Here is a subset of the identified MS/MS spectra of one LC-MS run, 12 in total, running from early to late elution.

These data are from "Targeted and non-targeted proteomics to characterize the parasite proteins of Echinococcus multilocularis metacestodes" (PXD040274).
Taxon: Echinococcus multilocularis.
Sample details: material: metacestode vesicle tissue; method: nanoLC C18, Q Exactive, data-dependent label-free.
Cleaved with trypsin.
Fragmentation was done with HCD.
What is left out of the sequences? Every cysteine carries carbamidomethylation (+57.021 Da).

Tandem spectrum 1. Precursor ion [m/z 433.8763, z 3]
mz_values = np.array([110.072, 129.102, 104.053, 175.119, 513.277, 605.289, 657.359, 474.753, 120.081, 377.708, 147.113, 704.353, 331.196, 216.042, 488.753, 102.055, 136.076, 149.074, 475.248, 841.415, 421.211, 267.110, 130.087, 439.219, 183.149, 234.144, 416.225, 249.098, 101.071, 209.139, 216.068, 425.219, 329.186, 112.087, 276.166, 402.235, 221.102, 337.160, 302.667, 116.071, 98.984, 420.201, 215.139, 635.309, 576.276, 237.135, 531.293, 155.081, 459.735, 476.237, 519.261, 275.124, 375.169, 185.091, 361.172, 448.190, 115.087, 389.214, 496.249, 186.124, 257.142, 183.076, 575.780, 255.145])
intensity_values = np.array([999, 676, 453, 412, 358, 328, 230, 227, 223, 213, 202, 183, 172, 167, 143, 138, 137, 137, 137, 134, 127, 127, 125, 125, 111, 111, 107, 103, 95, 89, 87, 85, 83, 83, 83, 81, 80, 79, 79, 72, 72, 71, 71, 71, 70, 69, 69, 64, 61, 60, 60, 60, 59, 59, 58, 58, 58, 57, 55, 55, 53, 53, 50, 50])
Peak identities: 175.119: y1, 389.214: y3, 605.289: y5, 704.353: y6, 841.415: y7, 421.211: y7++, 476.237: y8-H2O++, 575.780: y10-H2O++, 576.276: y10-NH3++, 337.160: int. AQH, 101.071: immonium Q, 102.055: immonium E, 104.053: immonium M, 110.072: immonium H, 112.087: immonium R-NH3
Peptide: MQAQHVSEVDR, secure, 99%

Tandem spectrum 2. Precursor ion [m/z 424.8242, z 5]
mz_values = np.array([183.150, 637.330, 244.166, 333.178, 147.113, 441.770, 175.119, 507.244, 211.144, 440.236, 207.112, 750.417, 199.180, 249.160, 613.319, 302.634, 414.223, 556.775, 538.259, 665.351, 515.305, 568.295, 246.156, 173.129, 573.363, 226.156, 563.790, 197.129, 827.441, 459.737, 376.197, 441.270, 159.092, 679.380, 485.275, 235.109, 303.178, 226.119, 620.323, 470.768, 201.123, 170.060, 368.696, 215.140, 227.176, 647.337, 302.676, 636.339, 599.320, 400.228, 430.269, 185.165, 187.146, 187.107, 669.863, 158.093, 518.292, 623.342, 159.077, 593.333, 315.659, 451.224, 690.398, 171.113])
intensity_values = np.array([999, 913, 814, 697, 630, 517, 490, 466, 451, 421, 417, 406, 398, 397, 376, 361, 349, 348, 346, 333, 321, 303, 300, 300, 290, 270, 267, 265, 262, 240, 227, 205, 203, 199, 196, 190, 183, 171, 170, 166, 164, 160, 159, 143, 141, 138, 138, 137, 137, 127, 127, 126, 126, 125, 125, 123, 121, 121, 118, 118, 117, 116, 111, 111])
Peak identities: 175.119: y1, 303.178: y2, 440.236: y3, 568.295: y4, 665.351: y5, 333.178: y5++, 368.696: y6++, 647.337: y11++, 235.109: b2, 827.441: b7, 414.223: b7++, 470.768: b8++, 158.093: y1-NH3, 207.112: a2
Peptide: SFLKDVHIIESDAPQHQR, secure, 99%

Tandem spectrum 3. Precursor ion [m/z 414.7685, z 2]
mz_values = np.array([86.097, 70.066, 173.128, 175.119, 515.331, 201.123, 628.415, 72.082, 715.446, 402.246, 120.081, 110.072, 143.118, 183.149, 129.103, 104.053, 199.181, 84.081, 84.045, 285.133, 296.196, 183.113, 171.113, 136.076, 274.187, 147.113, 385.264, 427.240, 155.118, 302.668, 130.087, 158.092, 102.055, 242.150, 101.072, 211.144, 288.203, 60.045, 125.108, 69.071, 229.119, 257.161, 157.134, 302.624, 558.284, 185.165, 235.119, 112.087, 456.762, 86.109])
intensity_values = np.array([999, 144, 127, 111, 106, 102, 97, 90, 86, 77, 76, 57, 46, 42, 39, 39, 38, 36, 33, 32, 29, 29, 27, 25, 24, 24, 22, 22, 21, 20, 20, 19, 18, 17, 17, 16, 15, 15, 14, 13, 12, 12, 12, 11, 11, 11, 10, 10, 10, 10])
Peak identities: 175.119: y1, 274.187: y2, 402.246: y3, 515.331: y4, 628.415: y5, 715.446: y6, 201.123: b2, 158.092: y1-NH3, 257.161: y2-NH3, 183.113: b2-H2O, 296.196: b3-H2O, 173.128: a2, 242.150: int. LQ, 60.045: immonium S, 72.082: immonium V, 84.045: immonium Q-NH3, 86.097: immonium L/I, 101.072: immonium Q, 112.087: immonium R-NH3
Peptide: LSLLQVR, secure, 99%

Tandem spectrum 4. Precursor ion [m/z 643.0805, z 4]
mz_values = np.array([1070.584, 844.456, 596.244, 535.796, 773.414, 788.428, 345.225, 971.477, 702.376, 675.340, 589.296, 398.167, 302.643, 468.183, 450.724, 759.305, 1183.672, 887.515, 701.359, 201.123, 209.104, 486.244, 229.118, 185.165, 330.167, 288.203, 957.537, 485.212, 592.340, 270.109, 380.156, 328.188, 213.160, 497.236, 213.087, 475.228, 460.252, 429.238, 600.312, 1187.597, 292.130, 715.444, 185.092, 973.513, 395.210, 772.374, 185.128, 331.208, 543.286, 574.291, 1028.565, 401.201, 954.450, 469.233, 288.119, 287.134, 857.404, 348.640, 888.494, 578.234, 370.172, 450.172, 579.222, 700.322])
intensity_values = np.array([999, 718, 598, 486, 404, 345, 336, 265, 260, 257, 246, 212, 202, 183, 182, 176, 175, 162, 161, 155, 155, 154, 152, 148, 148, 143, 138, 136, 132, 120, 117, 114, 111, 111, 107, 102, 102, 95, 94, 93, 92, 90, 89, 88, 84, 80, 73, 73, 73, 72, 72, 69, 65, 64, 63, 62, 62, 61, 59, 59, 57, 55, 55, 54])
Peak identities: 288.203: y2, 715.444: y6, 1070.584: y9, 535.796: y9++, 1183.672: y10, 592.340: y10++, 209.104: b2, 468.183: b5, 596.244: b6, 759.305: b7, 380.156: b7++, 450.172: b5-H2O, 578.234: b6-H2O, 579.222: b6-NH3, 270.109: int. ATD-H2O, 288.119: int. ATD, 328.188: int. DLV, 330.167: int. TDL, 401.201: int. ATDL, 429.238: int. TDLV, 469.233: int. IPEE
Peptide: HASGDQYQATDLVIPEEGKLELR, probable, 90%
Probable second peptide in the scan: LSAKENEQAIAAIEDGIR/3 at m/z 643.34, with 201.123: b2, 345.225: y3, 460.252: y4, 589.296: y5, 702.376: y6, 773.414: y7, 844.456: y8, 957.537: y9, 971.477: b9

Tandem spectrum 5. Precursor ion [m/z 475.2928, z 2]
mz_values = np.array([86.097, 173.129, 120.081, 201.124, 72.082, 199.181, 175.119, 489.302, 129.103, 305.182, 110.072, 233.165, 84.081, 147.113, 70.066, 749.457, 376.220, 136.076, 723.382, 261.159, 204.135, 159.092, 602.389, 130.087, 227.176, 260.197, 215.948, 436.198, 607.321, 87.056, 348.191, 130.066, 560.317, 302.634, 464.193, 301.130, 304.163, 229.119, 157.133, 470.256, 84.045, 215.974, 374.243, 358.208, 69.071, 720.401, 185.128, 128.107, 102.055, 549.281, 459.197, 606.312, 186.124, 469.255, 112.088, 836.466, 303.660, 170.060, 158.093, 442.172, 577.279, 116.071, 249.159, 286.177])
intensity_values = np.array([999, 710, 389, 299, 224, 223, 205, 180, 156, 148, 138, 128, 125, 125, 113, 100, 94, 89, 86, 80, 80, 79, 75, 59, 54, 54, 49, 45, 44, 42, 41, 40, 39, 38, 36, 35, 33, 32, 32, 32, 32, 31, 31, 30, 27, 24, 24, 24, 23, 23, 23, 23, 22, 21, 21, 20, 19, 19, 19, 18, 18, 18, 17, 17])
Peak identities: 147.113: y1, 204.135: y2, 305.182: y3, 376.220: y4, 489.302: y5, 602.389: y6, 749.457: y7, 201.124: b2, 348.191: b3, 129.103: y1-H2O, 130.087: y1-NH3, 186.124: y2-H2O, 358.208: y4-H2O, 173.129: a2, 157.133: int. LA-CO, 185.128: int. LA, 199.181: int. IL-CO, 227.176: int. IL, 233.165: int. LF-CO, 261.159: int. LF, 286.177: int. LAT, 374.243: int. LFI, 84.081: immonium K-NH3, 86.097: immonium L/I, 120.081: immonium F
Peptide: SLFILATGK, probable, 90%

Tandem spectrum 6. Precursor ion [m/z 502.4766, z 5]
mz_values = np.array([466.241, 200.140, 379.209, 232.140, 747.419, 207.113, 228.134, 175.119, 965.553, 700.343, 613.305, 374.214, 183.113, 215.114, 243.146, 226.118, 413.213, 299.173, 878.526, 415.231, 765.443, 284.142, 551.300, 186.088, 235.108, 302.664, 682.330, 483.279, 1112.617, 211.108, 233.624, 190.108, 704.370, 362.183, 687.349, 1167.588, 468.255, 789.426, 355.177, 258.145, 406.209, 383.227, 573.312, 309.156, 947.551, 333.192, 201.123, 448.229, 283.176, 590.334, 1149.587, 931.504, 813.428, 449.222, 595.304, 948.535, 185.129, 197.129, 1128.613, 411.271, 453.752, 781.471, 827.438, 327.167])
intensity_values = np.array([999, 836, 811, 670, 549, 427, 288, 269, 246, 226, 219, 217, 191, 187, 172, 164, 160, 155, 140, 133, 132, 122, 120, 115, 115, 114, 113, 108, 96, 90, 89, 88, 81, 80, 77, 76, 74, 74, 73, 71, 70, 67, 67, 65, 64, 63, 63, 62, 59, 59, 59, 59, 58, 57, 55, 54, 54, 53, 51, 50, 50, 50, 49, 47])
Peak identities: 175.119: y1, 232.140: y2, 379.209: y3, 190.108: y3++, 466.241: y4, 233.624: y4++, 613.305: y5, 700.343: y6, 813.428: y7, 1167.588: y10, 789.426: y14++, 228.134: b2, 413.213: b4, 931.504: b8, 948.535: b17++, 215.114: y2-NH3, 362.183: y3-NH3, 448.229: y4-H2O, 595.304: y5-H2O, 682.330: y6-H2O, 1149.587: y10-H2O, 211.108: b2-NH3, 200.140: a2, 183.113: int. LS-H2O, 185.129: int. AI, 186.088: int. NA, 201.123: int. LS, 207.113: int. SF-CO, 235.108: int. SF, 243.146: int. NK, 283.176: int. PGK, 299.173: int. LNA, 355.177: int. PWA, 406.209: int. NKY, 411.271: int. PGKK
Peptide: NLNAINKYPGKKPWALSFSFGR, secure, 99%

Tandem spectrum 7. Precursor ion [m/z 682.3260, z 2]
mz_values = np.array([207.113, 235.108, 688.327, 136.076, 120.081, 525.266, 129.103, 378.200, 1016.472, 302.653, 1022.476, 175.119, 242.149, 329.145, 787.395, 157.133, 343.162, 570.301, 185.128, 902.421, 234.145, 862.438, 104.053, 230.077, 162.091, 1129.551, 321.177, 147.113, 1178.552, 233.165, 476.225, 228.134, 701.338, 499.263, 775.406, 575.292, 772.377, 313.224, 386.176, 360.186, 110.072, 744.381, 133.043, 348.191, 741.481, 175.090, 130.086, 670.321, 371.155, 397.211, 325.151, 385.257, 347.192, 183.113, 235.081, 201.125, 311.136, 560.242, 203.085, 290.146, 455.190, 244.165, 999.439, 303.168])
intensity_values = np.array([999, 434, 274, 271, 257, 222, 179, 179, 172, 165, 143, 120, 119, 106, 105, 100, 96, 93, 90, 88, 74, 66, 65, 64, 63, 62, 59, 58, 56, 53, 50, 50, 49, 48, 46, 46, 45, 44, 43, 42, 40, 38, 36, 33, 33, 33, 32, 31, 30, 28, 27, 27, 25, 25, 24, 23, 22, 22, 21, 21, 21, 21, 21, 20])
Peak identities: 147.113: y1, 234.145: y2, 321.177: y3, 378.200: y4, 525.266: y5, 688.327: y6, 787.395: y7, 902.421: y8, 1016.472: y9, 1129.551: y10, 235.108: b2, 348.191: b3, 129.103: y1-H2O, 130.086: y1-NH3, 303.168: y3-H2O, 360.186: y4-H2O, 670.321: y6-H2O, 999.439: y9-NH3, 560.242: b5-NH3, 207.113: a2, 228.134: int. LN, 230.077: int. ND, 311.136: int. YF, 329.145: int. NDV, 343.162: int. LND, 455.190: int. YFGS, 120.081: immonium F, 136.076: immonium Y
Peptide: SFLNDVYFGSSK, probable, 90%
Probable second peptide in the scan: ALGVCSSLVWDR/2 at m/z 681.85, with 175.119: y1, 185.128: b2, 242.149: b3, 290.146: y2, 476.225: y3, 575.292: y4, 775.406: y6, 862.438: y7, 1022.476: y8

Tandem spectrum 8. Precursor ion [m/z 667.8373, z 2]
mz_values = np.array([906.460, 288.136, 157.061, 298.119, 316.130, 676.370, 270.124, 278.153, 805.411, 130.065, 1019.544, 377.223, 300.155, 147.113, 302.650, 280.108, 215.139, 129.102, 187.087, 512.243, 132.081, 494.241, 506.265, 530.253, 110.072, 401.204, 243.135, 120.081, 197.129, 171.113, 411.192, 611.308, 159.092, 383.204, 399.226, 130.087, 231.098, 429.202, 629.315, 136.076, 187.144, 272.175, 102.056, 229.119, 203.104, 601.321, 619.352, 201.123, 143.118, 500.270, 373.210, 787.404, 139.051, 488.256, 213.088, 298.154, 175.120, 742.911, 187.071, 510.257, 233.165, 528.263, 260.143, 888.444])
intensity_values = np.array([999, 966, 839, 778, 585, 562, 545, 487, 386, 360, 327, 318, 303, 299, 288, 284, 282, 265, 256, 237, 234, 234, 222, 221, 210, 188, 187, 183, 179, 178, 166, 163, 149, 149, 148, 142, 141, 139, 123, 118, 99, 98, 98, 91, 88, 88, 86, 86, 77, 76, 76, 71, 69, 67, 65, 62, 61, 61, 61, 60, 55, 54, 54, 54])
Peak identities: 147.113: y1, 278.153: y2, 377.223: y3, 506.265: y4, 619.352: y5, 676.370: y6, 805.411: y7, 906.460: y8, 1019.544: y9, 316.130: b2, 129.102: y1-H2O, 130.087: y1-NH3, 260.143: y2-H2O, 488.256: y4-H2O, 787.404: y7-H2O, 888.444: y8-H2O, 298.119: b2-H2O, 102.056: a1, 288.136: a2, 143.118: int. GL-CO, 171.113: int. GL, 187.071: int. EG, 187.144: int. IT-CO, 197.129: int. IT-H2O, 201.123: int. EV-CO, 203.104: int. TE-CO, 213.088: int. TE-H2O, 215.139: int. IT, 229.119: int. EV, 231.098: int. TE, 243.135: int. LE, 300.155: int. EGL, 399.226: int. GLEV, 401.204: int. ITEG, 159.092: immonium W
Peptide: EWITEGLEVMK, secure, 99%

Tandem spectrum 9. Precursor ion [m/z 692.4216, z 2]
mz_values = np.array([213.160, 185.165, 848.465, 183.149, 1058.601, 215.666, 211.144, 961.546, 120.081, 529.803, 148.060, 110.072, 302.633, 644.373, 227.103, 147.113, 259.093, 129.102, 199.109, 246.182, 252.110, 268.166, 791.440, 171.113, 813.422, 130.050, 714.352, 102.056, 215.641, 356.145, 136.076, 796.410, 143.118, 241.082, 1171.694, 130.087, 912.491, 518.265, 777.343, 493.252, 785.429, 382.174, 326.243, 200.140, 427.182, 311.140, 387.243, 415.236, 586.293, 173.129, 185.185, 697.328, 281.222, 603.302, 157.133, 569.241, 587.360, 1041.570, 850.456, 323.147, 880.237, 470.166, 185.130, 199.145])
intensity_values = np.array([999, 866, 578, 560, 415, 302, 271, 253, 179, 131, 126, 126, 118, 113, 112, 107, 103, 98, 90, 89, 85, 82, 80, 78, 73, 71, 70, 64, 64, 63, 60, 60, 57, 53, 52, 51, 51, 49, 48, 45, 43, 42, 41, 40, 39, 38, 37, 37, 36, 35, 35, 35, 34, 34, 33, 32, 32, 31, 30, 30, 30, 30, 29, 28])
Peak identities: 147.113: y1, 246.182: y2, 644.373: y6, 791.440: y7, 848.465: y8, 961.546: y9, 1058.601: y10, 529.803: y10++, 1171.694: y11, 213.160: b2, 326.243: b3, 129.102: y1-H2O, 130.087: y1-NH3, 1041.570: y10-NH3, 185.165: a2, 143.118: int. LG-CO, 171.113: int. LG, 183.149: int. LP-CO, 199.145: int. VV, 211.144: int. LP, 268.166: int. PLG, 415.236: int. PLGF, 120.081: immonium F
Peptide: VILPLGFGNQVVK, secure, 99%

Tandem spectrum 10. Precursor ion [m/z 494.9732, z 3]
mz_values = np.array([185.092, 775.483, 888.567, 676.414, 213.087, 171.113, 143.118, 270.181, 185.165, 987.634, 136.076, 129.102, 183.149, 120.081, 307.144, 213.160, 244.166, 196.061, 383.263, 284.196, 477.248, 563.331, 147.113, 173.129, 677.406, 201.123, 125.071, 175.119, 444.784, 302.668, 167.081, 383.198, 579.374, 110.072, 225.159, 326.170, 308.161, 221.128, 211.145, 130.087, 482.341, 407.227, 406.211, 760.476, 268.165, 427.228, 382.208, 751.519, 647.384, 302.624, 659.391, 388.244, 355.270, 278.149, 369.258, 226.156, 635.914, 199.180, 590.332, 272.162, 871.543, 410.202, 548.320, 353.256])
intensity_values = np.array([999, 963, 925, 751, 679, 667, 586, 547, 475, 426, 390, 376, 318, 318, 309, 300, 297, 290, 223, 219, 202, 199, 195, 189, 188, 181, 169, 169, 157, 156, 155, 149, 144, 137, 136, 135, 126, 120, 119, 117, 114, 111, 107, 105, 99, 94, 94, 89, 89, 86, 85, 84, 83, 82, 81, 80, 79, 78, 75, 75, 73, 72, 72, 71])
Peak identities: 147.113: y1, 244.166: y2, 407.227: y3, 563.331: y4, 676.414: y5, 775.483: y6, 388.244: y6++, 888.567: y7, 444.784: y7++, 987.634: y8, 579.374: y10++, 635.914: y11++, 213.087: b2, 326.170: b3, 129.102: y1-H2O, 130.087: y1-NH3, 226.156: y2-H2O, 659.391: y5-NH3, 871.543: y7-NH3, 308.161: b3-H2O, 185.092: a2, 183.149: int. PL-CO, 185.165: int. IV-CO, 211.145: int. PL, 213.160: int. IV, 268.165: int. PLG, 270.181: int. GIV, 284.196: int. LGI, 369.258: int. VIR, 383.263: int. LGIV, 482.341: int. LVIR, 136.076: immonium Y
Peptide: DPLGIVLVIRYPK, secure, 99%
Probable second peptide in the scan: LGANAILGVSLAVCK/3 at m/z 495.95, with 171.113: b2, 307.144: y2, 406.211: y3, 427.228: b5, 477.248: y4, 590.332: y5

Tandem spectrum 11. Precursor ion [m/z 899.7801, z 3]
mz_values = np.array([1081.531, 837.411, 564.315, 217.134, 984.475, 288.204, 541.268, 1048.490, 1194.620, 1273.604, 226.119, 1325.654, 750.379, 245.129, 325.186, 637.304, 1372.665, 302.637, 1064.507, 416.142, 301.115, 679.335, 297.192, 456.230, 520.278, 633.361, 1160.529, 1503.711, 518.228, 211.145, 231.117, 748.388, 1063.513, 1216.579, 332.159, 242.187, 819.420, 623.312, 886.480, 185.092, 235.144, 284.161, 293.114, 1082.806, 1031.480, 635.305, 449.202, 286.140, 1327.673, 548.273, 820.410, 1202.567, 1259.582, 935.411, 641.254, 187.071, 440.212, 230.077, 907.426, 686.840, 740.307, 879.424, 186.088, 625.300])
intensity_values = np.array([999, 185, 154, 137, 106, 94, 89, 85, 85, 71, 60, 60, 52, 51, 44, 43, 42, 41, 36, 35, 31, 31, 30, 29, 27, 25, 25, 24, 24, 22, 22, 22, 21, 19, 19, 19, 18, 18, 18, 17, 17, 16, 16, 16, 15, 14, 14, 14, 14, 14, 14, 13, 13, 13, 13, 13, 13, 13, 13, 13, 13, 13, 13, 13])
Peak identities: 288.204: y2, 564.315: y4, 679.335: y5, 750.379: y6, 837.411: y7, 984.475: y8, 1081.531: y9, 541.268: y9++, 1194.620: y10, 1325.654: y11, 242.187: b2, 633.361: b5, 748.388: b6, 819.420: b7, 1048.490: b9, 1202.567: b11, 1273.604: b12, 637.304: b12++, 1372.665: b13, 686.840: b13++, 1503.711: b14, 1063.513: y9-H2O, 1064.507: y9-NH3, 1031.480: b9-NH3, 186.088: int. AN, 187.071: int. DA, 211.145: int. IP, 217.134: int. PF-CO, 226.119: int. PGA, 230.077: int. ND, 231.117: int. VM, 245.129: int. PF, 286.140: int. VDA, 293.114: int. EY, 301.115: int. DAN, 325.186: int. PGAV, 332.159: int. PFS, 416.142: int. DAND, 449.202: int. YVDA, 456.230: int. PGAVM, 520.278: int. KEYV
Peptide: IKEYVDANDPGAVMIPFSADFELR, secure, 99%

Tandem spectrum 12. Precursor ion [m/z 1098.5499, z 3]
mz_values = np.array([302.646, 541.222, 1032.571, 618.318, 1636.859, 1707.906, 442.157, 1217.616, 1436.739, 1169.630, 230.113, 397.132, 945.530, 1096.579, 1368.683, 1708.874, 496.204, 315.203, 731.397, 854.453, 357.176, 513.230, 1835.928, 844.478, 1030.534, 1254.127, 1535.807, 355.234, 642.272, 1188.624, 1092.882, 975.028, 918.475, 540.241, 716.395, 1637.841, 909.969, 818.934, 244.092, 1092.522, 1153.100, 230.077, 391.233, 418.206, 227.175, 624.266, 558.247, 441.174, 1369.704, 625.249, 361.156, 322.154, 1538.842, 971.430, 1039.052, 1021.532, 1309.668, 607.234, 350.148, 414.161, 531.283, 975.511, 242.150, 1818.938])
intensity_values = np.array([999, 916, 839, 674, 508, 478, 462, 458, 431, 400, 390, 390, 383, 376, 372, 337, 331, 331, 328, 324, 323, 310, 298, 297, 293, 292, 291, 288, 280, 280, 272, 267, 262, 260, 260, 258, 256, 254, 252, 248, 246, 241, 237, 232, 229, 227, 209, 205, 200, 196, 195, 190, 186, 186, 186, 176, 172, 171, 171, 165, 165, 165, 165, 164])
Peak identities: 418.206: y3, 531.283: y4, 618.318: y5, 731.397: y6, 844.478: y7, 945.530: y8, 1032.571: y9, 1169.630: y10, 442.157: b4, 541.222: b5, 642.272: b6, 1436.739: y13-NH3, 1535.807: y14-NH3, 1636.859: y15-NH3, 818.934: y15-NH3++, 1707.906: y16-NH3, 854.453: y16-NH3++, 1835.928: y17-NH3, 918.475: y17-NH3++, 975.028: y18-NH3++, 1039.052: y19-NH3++, 1096.579: y20-NH3++, 1153.100: y21-NH3++, 1188.624: y22-NH3++, 1254.127: y23-NH3++, 1368.683: y25-NH3++, 624.266: b6-H2O, 625.249: b6-NH3, 414.161: a4, 513.230: a5, 1092.882: precursor-NH3+++, 227.175: int. LL, 230.077: int. DN, 230.113: int. TQ, 242.150: int. QL, 244.092: int. DQ, 357.176: int. IDQ, 361.156: int. TQM
Peptide: (pyro)-QTDNVTQMAIDQLQATVNGLHSTLLSLNER, probable, 90%